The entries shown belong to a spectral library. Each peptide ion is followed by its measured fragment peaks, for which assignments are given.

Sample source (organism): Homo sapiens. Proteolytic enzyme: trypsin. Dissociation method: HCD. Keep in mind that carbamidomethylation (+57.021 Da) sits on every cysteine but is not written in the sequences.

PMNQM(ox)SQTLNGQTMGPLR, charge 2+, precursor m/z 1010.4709
175.119	10	y1
201.105	13	a2
229.100	23	b2
250.988	11	?
294.951	46	?
343.142	44	b3
350.981	17	?
367.862	11	?
404.922	13	?
404.970	19	?
442.276	100	y4
471.201	14	b4
554.239	15	b5-CH4SO
556.967	10	?
573.317	21	y5
674.365	20	y6
690.420	13	?
833.332	13	b7
859.446	56	y8
916.370	12	b8-H2O
969.966	15	?
973.485	62	y9
978.470	46	precursor-CH4SO^2
978.979	63	precursor-CH4SO^2 iso1
993.447	14	?
1001.959	52	precursor-NH3^2
1086.575	43	y10
1187.616	62	y11
1315.692	16	y12
1402.700	52	y13
1485.730	19	?
1512.855	13	?
Probability: 99%